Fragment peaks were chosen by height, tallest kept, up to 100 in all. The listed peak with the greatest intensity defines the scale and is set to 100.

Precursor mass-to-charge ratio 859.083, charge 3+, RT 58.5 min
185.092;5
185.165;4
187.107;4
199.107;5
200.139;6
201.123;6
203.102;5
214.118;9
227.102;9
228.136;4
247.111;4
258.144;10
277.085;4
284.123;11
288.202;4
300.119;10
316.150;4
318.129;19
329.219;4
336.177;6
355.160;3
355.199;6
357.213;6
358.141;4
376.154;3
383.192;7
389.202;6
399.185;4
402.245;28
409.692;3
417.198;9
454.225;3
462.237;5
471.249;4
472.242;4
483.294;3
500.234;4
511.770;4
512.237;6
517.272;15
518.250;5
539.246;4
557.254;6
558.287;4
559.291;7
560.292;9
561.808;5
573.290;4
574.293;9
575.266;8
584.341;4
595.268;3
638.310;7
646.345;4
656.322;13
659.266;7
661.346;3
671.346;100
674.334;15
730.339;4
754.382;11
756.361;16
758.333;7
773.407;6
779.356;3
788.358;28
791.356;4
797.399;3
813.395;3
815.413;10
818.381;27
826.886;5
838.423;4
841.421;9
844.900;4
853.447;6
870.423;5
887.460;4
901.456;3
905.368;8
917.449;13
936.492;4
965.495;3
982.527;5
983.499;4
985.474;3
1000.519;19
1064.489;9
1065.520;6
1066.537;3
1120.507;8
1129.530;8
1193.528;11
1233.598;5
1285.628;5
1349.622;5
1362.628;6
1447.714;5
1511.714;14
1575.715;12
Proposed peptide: TTDVTGVVNLPEGVEM[Oxidation]VM[Oxidation]PGDNIR
ID confidence: 99%
Theoretical neutral mass: 2574.2306 Da; Intensity explained: 71%; Precursor neutral mass: 2574.227 Da
Peaks accounted for: {"b2-H2O": 185.092, "int PE-CO": 199.107, "int NL-CO": 200.139, "int VT": 201.123, "b2": 203.102, "int VN": 214.118, "int PE": 227.102, "int NL": 228.136, "int M[Oxidation]V": 247.111, "int VTG": 258.144, "int EM[Oxidation]": 277.085, "int PEG": 284.123, "y2": 288.202, "b3-H2O": 300.119, "int TDV": 316.150, "b3": 318.129, "y6++": 336.177, "int VTGV": 357.213, "int VEM[Oxidation]-H2O": 358.141, "int VEM[Oxidation]": 376.154, "int PEGV": 383.192, "a4": 389.202, "b4-H2O": 399.185, "y3": 402.245, "y7++": 409.692, "b4": 417.198, "b5-H2O": 500.234, "int PEGVE": 512.237, "y4": 517.272, "b5": 518.250, "b6-H2O": 557.254, "y5": 574.293, "b6": 575.266, "b7-H2O": 656.322, "int PEGVEM[Oxidation]": 659.266, "y6": 671.346, "b7": 674.334, "y7-CH4SO": 754.382, "y14-CH4SO++": 756.361, "b8": 773.407, "y14-H2O++": 779.356, "y14++": 788.358, "y7": 818.381, "y15++": 844.900, "y8-CH4SO": 853.447, "b9-NH3": 870.423, "y8": 917.449, "b10-H2O": 982.527, "b10-NH3": 983.499, "y9": 1064.489, "y10-CH4SO": 1129.530, "y10": 1193.528, "y12": 1349.622, "y14-CH4SO": 1511.714, "y14": 1575.715}

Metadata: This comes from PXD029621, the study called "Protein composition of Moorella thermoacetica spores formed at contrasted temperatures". organism=Moorella thermoacetica ATCC 39073. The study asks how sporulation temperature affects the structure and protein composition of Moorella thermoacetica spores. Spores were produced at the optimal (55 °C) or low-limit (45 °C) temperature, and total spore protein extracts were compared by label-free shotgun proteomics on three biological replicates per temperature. Recorded for this sample: strain: ATCC 39073; material: spores; treatment: sporulation at 55 °C; medium: meat liver agar; extract: total spore protein extract. Cleavage enzyme: trypsin. Instrument: Exactive Plus, HCD.